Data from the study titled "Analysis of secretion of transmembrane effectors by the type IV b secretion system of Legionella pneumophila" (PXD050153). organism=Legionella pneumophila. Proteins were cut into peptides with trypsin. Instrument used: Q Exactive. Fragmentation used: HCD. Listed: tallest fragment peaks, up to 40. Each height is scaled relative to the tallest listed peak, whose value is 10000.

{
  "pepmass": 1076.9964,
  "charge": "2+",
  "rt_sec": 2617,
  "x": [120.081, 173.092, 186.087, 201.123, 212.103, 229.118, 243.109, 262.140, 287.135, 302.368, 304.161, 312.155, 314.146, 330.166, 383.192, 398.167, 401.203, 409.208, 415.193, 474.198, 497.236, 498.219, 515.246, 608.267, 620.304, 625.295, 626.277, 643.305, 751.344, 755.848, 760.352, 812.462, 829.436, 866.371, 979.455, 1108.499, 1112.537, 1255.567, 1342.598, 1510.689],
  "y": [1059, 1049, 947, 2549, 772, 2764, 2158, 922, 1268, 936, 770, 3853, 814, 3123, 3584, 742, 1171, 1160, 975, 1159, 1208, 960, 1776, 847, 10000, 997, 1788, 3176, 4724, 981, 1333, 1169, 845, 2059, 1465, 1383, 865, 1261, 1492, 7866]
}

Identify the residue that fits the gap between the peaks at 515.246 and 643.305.
The gap comes to 128.059. The residue that fits is glutamine (Q), residue mass 128.059.

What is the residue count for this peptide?
19 amino acid residues.

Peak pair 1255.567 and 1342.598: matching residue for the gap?
Here the gap is 87.031, a match for serine (S) with its residue mass of 87.032.

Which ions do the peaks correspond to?
262.140 is y2, 409.208 is y3, 620.304 is y5, 751.344 is y6, 866.371 is y7, 979.455 is y8, 1108.499 is y9, 1255.567 is y10, 1342.598 is y11, 1510.689 is y13, 755.848 is y13(2+), 229.118 is b2, 330.166 is b3, 401.203 is b4, 515.246 is b5, 643.305 is b6, 312.155 is b3-H2O, 383.192 is b4-H2O, 497.236 is b5-H2O, 498.219 is b5-NH3, 625.295 is b6-H2O, 626.277 is b6-NH3, 201.123 is a2, 173.092 is internal-TA, 186.087 is internal-AN, 212.103 is internal-PN, 243.109 is internal-NQ, 287.135 is internal-TAN, 314.146 is internal-ANQ, 415.193 is internal-TANQ, 474.198 is internal-PNFD, 120.081 is imm. F

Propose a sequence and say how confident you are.
DLTANQPASFELDMPNFDK
Match probability: 99%

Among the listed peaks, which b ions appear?
b2, b3, b4, b5 and b6.

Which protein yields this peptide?
Type IVB secretion system protein DotA (dotA, A0AAN5SZI3), residues 250 to 268 (not unique: other genes encoding it, 1).

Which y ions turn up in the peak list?
y2, y3, y5, y6, y7, y8, y9, y10, y11 and y13.

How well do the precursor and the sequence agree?
Using the theoretical m/z of 1076.9964, one obtains an error of 0.0 ppm.